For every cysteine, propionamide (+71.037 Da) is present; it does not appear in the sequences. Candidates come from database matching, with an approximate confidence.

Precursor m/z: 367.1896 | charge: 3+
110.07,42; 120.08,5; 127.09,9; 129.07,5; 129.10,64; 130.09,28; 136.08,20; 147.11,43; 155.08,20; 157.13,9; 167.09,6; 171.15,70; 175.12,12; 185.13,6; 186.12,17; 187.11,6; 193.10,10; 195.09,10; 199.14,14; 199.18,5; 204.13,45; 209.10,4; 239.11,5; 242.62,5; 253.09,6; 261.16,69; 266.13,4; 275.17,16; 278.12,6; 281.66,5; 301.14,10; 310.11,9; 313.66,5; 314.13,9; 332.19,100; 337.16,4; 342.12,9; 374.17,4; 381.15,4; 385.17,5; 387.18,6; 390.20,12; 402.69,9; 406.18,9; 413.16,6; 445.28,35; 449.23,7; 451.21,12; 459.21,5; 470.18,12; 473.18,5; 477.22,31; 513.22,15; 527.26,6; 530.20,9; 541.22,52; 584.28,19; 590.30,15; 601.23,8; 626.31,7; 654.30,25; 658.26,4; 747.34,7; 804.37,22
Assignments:
  110.07 imm H
  129.10 y1-H2O
  130.09 y1-NH3
  136.08 imm Y
  147.11 y1
  171.15 a2
  186.12 y2-H2O
  187.11 y2-NH3
  199.14 b2
  204.13 y2
  275.17 y3
  301.14 y9+++
  310.11 internal GHD
  374.17 y7++
  381.15 internal GHDA
  390.20 y4
  402.69 y8++
  451.21 y9++
  473.18 internal YGHD
  527.26 y5
  584.28 y6
  747.34 y7
  804.37 y8
Interpretation: VVPGYGHDAGK [99%]
PTMs: none | Chemical formula: C49H74N14O15 | Explained intensity: 45% | Backbone bonds with an ion: 9 of 10 | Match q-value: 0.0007 | Measured neutral mass: 1098.547 Da | Peptide ends: one end was not made by the enzyme | Order taken from the database: none

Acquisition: enzyme=trypsin. These spectra were measured on Q Exactive.